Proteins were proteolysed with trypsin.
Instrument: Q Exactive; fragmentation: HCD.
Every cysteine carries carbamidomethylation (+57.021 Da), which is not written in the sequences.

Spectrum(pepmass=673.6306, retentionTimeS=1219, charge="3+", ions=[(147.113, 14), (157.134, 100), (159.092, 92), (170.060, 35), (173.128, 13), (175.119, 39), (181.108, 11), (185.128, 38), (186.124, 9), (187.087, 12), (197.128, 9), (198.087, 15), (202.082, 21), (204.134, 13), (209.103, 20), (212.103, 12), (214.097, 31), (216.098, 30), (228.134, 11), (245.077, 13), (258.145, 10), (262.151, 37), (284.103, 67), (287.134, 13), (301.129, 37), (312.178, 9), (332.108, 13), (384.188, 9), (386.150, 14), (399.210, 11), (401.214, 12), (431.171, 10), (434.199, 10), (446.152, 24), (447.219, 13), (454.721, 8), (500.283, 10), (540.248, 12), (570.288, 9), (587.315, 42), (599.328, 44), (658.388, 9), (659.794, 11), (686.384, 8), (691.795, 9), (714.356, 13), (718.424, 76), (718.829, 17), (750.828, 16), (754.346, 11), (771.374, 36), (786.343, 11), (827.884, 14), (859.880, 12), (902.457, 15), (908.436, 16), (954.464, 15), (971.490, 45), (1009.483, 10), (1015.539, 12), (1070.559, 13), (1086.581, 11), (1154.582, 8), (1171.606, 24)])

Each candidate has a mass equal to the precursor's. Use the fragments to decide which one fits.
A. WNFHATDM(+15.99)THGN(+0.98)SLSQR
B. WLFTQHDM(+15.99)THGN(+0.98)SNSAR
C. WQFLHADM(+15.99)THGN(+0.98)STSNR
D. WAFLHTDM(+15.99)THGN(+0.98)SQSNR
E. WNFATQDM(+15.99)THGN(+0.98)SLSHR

Result: E, WNFATQDM(+15.99)THGN(+0.98)SLSHR. Matches (b and y ions) = 4 for A, 1 for B, 1 for C, 1 for D and 13 for E.

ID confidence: 99%
Labelled peaks: 159.092 immonium W, 284.103 b2-NH3, 599.328 y5, 175.119 y1, 301.129 b2, 771.374 y7, 718.829 y13-CH4SO++, 750.828 y13++, 908.436 y8, 827.884 y15-CH4SO++, 386.150 int M(+15.99)TH, 714.356 y6, 859.880 y15++, 754.346 y7-NH3, 786.343 y14++, 399.210 y3, 1009.483 y9, 431.171 b3-NH3, 691.795 y12-NH3++, 312.178 y2, 454.721 y8++